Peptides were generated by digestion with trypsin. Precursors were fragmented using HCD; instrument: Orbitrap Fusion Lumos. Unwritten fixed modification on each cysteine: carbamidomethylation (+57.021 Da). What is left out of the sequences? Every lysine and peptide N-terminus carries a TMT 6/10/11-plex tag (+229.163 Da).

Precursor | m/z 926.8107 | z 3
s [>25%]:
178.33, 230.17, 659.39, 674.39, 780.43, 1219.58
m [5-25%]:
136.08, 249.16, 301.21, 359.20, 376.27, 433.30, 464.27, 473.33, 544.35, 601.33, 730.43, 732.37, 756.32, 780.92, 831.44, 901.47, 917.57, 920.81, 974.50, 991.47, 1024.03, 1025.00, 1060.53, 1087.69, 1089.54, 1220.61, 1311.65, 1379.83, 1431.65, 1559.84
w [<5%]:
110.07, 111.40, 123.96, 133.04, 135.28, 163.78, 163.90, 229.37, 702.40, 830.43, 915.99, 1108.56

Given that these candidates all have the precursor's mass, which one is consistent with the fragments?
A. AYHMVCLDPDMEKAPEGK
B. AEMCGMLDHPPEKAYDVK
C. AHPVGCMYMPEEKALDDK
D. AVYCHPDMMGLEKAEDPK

Option A: AYHMVCLDPDMEKAPEGK.

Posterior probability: 0.99
Peak labels:
* 376.27 = y1+ +K
* 433.30 = y2+ +G
* 659.39 = y4+ +PE
* 730.43 = y5+ +A
* 1087.69 = y6+ +K
* 544.35 = y6++
* 674.39 = y8++ +ME
* 1559.84 = y10+ +PD
* 780.43 = y10++
* 974.50 = y13++ +CLD
* 1024.03 = y14++ +V
* 1089.54 = y15++ +M
* 301.21 = b1+ +A
* 464.27 = b2+ +Y
* 601.33 = b3+ +H
* 732.37 = b4+ +M
* 831.44 = b5+ +V
* 991.47 = b6+ +C
* 1219.58 = b8+ +LD
* 1431.65 = b10+ +PD
* 1025.00 = b13++ +MEK
* 1060.53 = b14++ +A
* 920.81 = precursor-H2O+++
* 830.43 = int. PDMEK
* 901.47 = int. PDMEKA
* 110.07 = immonium H
* 133.04 = immonium C(cam)
* 136.08 = immonium Y
* 230.17 = cleaved tag